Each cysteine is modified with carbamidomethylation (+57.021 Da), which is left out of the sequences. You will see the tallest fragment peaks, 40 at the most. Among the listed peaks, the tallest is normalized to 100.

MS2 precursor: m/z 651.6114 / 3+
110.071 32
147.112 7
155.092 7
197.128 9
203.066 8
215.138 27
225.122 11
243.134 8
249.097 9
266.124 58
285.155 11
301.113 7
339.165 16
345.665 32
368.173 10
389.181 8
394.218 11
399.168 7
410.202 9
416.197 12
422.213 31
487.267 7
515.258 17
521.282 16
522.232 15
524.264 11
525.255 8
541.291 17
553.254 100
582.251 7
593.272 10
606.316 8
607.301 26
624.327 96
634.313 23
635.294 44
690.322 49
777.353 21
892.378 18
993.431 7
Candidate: ELGGADGASDSTDSPASCQK (high)
Modified residues: only the fixed ones
Theoretical neutral mass: 1951.8065 Da
Error: +3.0 ppm
Cleavages seen: 8 of 19
Organism: Homo sapiens
Order not fixed by the main ion series: E1-L2, G3-S11, S17-Q19
Labelled peaks: 147.11 -> y1 | 215.14 -> a2 | 225.12 -> b2-H2O | 243.13 -> b2 | 301.11 -> internal-GGAD | 339.17 -> b4-H2O | 345.67 -> y6++ | 389.18 -> y7++ | 410.20 -> b5-H2O | 522.23 -> y4 | 582.25 -> b7-H2O | 593.27 -> y5 | 690.32 -> y6 | 777.35 -> y7 | 892.38 -> y8 | 993.43 -> y9

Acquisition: Sample species: Homo sapiens. Recorded for this sample: material: primary fallopian tube epithelial cells. Proteolytic enzyme: trypsin. Ions fragmented via HCD.